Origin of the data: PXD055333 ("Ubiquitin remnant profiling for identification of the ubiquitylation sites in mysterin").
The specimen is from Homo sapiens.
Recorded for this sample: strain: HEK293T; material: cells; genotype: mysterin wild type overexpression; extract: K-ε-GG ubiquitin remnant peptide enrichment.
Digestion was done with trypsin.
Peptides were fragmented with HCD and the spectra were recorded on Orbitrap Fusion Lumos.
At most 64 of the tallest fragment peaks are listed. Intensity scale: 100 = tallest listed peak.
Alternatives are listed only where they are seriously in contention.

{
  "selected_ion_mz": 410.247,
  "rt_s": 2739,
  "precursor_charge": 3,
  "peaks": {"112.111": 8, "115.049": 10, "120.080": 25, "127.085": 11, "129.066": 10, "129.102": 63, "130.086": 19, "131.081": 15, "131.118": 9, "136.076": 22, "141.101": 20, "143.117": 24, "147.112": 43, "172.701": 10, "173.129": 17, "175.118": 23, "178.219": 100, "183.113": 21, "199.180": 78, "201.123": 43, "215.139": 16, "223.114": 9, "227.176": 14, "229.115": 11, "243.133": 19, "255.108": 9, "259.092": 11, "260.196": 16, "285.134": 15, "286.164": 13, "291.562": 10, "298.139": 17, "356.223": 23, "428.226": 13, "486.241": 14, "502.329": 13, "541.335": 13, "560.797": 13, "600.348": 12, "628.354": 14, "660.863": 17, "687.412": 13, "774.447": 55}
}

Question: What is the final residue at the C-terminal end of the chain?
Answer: It is lysine (K).

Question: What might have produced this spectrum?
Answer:
  IIEVSGQK[GG]IK | firm

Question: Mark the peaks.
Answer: 147.112 -> y1; 260.196 -> y2; 502.329 -> y3; 687.412 -> y5; 774.447 -> y6; 227.176 -> b2; 356.223 -> b3; 129.102 -> y1-H2O; 130.086 -> y1-NH3; 199.180 -> a2; 428.226 -> GQK[GG] internal

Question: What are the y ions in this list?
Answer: y1, y2, y3, y5 and y6.

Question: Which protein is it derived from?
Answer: Ras-related protein Rab-14 (RAB14, P61106), residues 52 to 61.

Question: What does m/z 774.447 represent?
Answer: For m/z 774.447, the assignment is y6: the last 6 residues (SGQKIK), charge 1+.

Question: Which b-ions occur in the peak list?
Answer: b2 and b3.